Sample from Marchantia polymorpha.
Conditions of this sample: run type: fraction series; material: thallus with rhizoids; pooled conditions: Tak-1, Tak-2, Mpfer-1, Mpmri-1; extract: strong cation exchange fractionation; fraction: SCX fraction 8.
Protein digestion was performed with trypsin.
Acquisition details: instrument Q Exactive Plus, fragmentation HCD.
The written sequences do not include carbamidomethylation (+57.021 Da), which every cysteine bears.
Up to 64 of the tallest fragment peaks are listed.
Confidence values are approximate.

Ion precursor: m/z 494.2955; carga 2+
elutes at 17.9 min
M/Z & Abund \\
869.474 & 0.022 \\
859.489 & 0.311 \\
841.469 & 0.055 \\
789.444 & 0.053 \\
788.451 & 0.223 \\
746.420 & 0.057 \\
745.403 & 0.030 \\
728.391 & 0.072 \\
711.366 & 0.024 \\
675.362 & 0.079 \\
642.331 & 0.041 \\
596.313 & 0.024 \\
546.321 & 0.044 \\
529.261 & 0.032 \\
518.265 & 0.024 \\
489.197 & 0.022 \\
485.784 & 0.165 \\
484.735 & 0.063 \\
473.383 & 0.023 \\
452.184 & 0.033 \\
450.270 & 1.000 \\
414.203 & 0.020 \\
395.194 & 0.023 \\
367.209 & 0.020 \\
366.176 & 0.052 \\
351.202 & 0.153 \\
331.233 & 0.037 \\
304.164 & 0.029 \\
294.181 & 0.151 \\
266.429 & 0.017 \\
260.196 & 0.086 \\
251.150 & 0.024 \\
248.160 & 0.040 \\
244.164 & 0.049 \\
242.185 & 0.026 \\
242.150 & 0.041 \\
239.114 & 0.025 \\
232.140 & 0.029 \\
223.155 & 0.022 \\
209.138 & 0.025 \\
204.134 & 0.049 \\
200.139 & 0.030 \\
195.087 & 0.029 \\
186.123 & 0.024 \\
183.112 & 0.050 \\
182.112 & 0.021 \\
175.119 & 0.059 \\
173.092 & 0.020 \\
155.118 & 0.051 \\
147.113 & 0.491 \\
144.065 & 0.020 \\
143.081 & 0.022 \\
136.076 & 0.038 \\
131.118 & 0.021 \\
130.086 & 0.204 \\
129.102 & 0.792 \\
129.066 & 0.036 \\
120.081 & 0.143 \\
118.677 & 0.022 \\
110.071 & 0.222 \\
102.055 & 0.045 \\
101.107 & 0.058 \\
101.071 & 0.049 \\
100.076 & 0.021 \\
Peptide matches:
1) KALENTALK 99%
Formula: C43H78N12O14; Calculated mass: 986.5760 Da; Precursor error: +0.4 ppm; Bonds covered: 7 of 8; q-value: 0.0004; From protein: tripeptidyl-peptidase II (AXG93_2415s1050, A0A176VXA7); Protein positions: 504-512; Organism: Marchantia polymorpha; Order taken from the database: N5-T6
Ions assigned: a1 (101.107) | immonium E (102.055) | y1-18 (129.102) | y1-17 (130.086) | y1 (147.113) | b2-17 (183.112) | b2 (200.139) | y2-18 (242.185) | y2 (260.196) | y3 (331.233) | prec-17^2 (485.784) | y5 (546.321) | y6 (675.362) | b7-17 (711.366) | b7 (728.391) | y7 (788.451) | b8 (841.469) | y8 (859.489)